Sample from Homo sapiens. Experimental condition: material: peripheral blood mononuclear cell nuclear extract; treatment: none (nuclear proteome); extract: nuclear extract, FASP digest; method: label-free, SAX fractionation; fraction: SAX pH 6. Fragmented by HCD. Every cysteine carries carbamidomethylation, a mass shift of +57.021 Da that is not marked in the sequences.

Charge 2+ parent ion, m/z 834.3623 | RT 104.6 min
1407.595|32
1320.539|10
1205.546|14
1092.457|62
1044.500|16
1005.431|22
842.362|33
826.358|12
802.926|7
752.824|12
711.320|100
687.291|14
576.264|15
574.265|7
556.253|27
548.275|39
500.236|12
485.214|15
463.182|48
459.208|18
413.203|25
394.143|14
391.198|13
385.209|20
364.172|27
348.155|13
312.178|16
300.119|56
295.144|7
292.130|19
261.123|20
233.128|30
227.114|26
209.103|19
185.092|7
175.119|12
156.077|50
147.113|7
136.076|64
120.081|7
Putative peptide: YPSDISYMPSYHAH (very strong)
Share of listed intensity explained: 81%
Bonds covered: 11 of 13
Protein match: Friend leukemia integration 1 transcription factor (FLI1, Q01543)
Residues: 381-394
Species: Homo sapiens
Residues whose order the peaks leave open: P9-Y11
Identified fragments:
imm(Y) 136.076
y1 156.077
PS internal 185.092
y2-18 209.103
y2 227.114
a2 233.128
b2 261.123
PSD internal 300.119
b3 348.155
y3 364.172
PSDI internal 413.203
b4 463.182
PSYH internal 485.214
PSDIS internal 500.236
a5 548.275
PSYHA internal 556.253
b5 576.264
y6 711.320
y13(2+) 752.824
b7 826.358
y7 842.362
y8 1005.431
y9 1092.457
y10 1205.546
y12 1407.595